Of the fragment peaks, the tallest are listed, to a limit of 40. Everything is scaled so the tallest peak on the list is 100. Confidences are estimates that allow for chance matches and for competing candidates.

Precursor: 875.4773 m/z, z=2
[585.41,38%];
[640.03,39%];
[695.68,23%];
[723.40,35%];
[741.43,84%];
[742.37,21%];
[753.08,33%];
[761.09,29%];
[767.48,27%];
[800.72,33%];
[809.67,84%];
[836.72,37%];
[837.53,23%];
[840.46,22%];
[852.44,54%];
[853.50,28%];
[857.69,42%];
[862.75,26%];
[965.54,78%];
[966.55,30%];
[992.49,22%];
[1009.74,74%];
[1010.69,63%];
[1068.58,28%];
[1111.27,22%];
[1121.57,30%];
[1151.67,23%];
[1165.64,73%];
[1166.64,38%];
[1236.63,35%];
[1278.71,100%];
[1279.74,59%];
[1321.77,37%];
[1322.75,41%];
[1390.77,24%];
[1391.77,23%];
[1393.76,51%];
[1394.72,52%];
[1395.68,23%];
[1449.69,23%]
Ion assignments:
| m/z | ion |
|---|---|
| 585.41 | y5 |
| 640.03 | y11²⁺ |
| 741.43 | y6 |
| 742.37 | y6 isotope |
| 753.08 | b14²⁺ |
| 809.67 | b15²⁺ |
| 840.46 | y7 |
| 992.49 | b10-NH3 |
| 1068.58 | y9 |
| 1165.64 | b11 |
| 1166.64 | b11 isotope |
| 1278.71 | y11 |
| 1279.74 | y11 isotope |
| 1393.76 | y12 |
| 1394.72 | y12 isotope |
Interpretation: GSIVDPLNNVRPIELN
Assignment confidence: 99%
Modifications: none
Elemental formula: C76H128N22O25
Monoisotopic mass: 1748.9421 Da
Precursor mass error: -1.2 ppm
Cleavages seen: 8 of 15
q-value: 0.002
Protein: acetyl-CoA C-acyltransferase (KP509_09G065900, A0A8T2U218)
Protein positions: 435-450
Taxon: Ceratopteris richardii
Termini: one end was not made by the enzyme

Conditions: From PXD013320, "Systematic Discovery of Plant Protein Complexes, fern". Organism: Ceratopteris richardii. Sample details: run type: fraction series; material: frond extract; extract: native extract, size exclusion chromatography. The protein sample was treated with trypsin for digestion. Acquired on Orbitrap Fusion. Expect fragment mass errors of up to 0.5 m/z.